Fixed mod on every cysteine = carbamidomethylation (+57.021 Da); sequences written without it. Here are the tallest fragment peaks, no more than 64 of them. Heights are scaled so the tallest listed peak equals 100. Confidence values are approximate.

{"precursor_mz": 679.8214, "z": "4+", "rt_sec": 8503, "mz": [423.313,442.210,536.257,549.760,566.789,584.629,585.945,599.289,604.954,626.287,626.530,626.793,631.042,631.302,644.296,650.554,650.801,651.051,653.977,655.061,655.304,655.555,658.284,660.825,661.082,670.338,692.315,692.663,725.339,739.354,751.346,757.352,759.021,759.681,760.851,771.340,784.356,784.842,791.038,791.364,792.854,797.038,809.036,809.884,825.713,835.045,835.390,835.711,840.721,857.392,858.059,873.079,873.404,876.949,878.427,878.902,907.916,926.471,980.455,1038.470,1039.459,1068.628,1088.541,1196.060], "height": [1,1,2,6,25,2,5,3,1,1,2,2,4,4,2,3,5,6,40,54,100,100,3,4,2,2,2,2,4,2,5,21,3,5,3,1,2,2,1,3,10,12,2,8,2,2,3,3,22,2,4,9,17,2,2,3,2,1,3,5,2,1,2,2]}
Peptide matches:
1) VPMNTVDFGHVT[+27.9949]EEWRDLQSAEK	0.85
Calculated monoisotopic mass: 2715.2599 Da
Precursor error: -1.2 ppm
Explained intensity: 53%
Cleavages seen: 14 of 22
From protein: Synaptotagmin-1 (Syt1, P46096)
Location: 245-267
Protein's organism: Mus musculus
Observed mass: 2715.256 Da
Order not fixed by the main ion series: T12-E13, W15-E22
Peaks accounted for: 655.30 b12-NH3^2, 653.98 y16^3, 566.79 y9^2, 840.72 y21^3, 757.35 b7, 797.04 y20^3, 792.85 b14^2, 873.08 y22^3, 809.88 y13^2, 549.76 b10^2, 585.95 y14^3, 751.35 y12-H2O^2, 631.30 y10^2, 725.34 y18^3, 599.29 b11^2, 658.28 internal-PMNTVD, 759.02 y19^3, 980.46 y16^2, 857.39 b22^3, 739.35 b7-H2O, 878.43 y14^2, 692.32 y17^3, 442.21 b4, 604.95 y15^3

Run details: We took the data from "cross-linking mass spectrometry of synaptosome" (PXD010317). Sampled organism(s): Mus musculus. Cross-linking mass spectrometry with the MS-cleavable cross-linker DSSO was used to map protein-protein interactions and complex architecture in synaptosome and microsome fractions from mouse hippocampus and cerebellum. Each preparation was fractionated by strong cation exchange and the later, higher-charged fractions were analysed by LC-MS. Conditions of this sample: run type: fraction series; strain: C57BL/6; material: hippocampus; extract: synaptosome fraction; treatment: DSSO cross-linking; fraction: SCX fraction 17. Enzymatic digestion was performed using trypsin. MS/MS on LTQ Orbitrap Elite, fragmentation by CID.